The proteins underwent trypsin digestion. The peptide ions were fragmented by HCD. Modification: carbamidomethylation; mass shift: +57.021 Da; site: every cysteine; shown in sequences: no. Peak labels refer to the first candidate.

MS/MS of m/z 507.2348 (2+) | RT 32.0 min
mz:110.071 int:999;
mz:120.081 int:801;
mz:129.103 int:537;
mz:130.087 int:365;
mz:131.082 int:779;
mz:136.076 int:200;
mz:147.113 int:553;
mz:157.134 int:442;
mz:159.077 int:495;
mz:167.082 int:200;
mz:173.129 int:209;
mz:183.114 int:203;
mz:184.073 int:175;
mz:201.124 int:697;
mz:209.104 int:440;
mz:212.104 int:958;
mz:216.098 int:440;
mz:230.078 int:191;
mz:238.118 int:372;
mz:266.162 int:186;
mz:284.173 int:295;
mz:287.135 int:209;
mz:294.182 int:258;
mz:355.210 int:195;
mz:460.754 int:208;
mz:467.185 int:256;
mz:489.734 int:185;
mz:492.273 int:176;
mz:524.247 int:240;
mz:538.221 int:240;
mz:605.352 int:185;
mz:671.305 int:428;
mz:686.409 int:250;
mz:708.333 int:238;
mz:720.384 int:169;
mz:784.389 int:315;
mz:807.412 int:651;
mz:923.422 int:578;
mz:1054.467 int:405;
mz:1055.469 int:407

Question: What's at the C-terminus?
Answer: Lysine, symbol K.

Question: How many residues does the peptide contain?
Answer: Residues: 8.

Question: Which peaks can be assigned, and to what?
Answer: 120.081 (F immonium), 129.103 (y1-H2O), 130.087 (y1-NH3), 147.113 (y1), 230.078 (b2), 294.182 (y2), 671.305 (y5), 784.389 (y6)

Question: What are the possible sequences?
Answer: {"NDLDDFFK": "98%"}

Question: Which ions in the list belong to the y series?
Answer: y1, y2, y5 and y6.

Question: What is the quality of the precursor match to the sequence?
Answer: The calculated m/z comes out at 507.2324, for an error of +4.8 ppm.

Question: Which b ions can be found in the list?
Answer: b2.